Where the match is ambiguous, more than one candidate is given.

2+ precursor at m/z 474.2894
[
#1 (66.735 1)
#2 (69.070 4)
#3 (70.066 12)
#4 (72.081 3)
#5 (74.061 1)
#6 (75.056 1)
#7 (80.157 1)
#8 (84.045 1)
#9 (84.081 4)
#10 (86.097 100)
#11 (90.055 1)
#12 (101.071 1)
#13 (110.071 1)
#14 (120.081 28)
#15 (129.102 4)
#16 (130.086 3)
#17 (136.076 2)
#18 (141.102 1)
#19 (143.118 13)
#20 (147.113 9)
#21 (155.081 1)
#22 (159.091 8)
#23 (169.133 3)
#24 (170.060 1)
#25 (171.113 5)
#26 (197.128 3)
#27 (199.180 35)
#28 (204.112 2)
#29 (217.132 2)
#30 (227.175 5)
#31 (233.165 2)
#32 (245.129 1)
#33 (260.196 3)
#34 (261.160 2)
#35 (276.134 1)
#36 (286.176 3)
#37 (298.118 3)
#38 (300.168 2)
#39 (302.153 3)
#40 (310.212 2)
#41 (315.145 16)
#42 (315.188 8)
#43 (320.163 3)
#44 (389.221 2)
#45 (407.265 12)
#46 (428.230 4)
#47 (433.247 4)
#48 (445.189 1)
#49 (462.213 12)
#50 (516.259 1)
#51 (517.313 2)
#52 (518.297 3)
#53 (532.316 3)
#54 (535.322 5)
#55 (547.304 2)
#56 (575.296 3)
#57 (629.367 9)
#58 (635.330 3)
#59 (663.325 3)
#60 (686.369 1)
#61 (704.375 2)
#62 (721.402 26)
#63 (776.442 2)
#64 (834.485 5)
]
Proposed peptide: IIWQFIK
Confidence: secure, 98%
Not ruled out: none
Modified residues: none
Molecular formula: C49H74N10O9
Calculated monoisotopic mass: 946.5640 Da
Explained intensity: 73%
Measured neutral mass: 946.564 Da
Matched peaks: Imm-L/I = 86.10 | a2+ = 199.18 | Imm-F = 120.08 | y5+ = 721.40 | WQ internal = 315.15 | y3+ = 407.27 | WQF internal = 462.21 | y1+ = 147.11 | Imm-W = 159.09 | y6+ = 834.49 | b2+ = 227.18 | y4+ = 535.32 | y1-H2O+ = 129.10 | Imm-K-NH3 = 84.08 | IWQ internal = 428.23 | y4-NH3+ = 518.30 | IWQF internal = 575.30 | y1-NH3+ = 130.09 | y2+ = 260.20 | QFI internal = 389.22 | FI-CO internal = 233.17 | FI internal = 261.16 | IW internal = 300.17 | y4-H2O+ = 517.31 | y5-NH3+ = 704.38 | QF internal = 276.13 | Imm-Q-NH3 = 84.05 | Imm-Q = 101.07

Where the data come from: The sample originates from Mus musculus. Recorded for this sample: material: whole brain; genotype: microglia-specific Grb2 knockout (Cx3cr1-Cre Grb2 fl/fl); health: hydrocephalus. Proteins were digested with trypsin. Acquired on Q Exactive Plus with HCD.